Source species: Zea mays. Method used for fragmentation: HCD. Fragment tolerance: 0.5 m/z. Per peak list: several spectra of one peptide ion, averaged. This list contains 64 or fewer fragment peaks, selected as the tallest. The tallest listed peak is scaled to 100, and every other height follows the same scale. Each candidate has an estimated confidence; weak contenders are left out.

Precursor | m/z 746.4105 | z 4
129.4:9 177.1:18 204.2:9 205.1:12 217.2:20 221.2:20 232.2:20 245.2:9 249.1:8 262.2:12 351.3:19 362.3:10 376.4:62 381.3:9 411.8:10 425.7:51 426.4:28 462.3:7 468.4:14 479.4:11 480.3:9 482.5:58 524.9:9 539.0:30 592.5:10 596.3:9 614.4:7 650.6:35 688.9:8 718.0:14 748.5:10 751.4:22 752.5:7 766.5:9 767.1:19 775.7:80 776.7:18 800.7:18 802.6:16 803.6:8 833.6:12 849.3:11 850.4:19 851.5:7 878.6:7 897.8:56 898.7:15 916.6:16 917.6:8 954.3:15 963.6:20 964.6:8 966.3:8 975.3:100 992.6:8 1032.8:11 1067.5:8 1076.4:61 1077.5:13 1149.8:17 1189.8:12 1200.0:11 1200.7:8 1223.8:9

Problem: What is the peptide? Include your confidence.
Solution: PSDQSVHVLLLPFPTQGHINPLLQFGK
Conf.: almost certain, 99%

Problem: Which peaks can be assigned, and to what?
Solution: y2 at 204.2, y3 at 351.3, y4 at 479.4, y5 at 592.5, y7 at 802.6, y8 at 916.6, y11 at 1223.8, y14 2+ at 775.7, y15 2+ at 849.3, y16 2+ at 897.8, y17 2+ at 954.3, y19 2+ at 1067.5, b6 at 614.4, b7 at 751.4, b7 2+ at 376.4, b8 at 850.4, b8 2+ at 425.7, b9 at 963.6, b9 2+ at 482.5, b10 2+ at 539.0, b11 at 1189.8, b24 3+ at 878.6, y4-NH3 at 462.3, b6-H2O at 596.3, b7 isotope at 752.5, y7 isotope at 803.6, b8 isotope at 851.5, y8 isotope at 917.6, b9 isotope at 964.6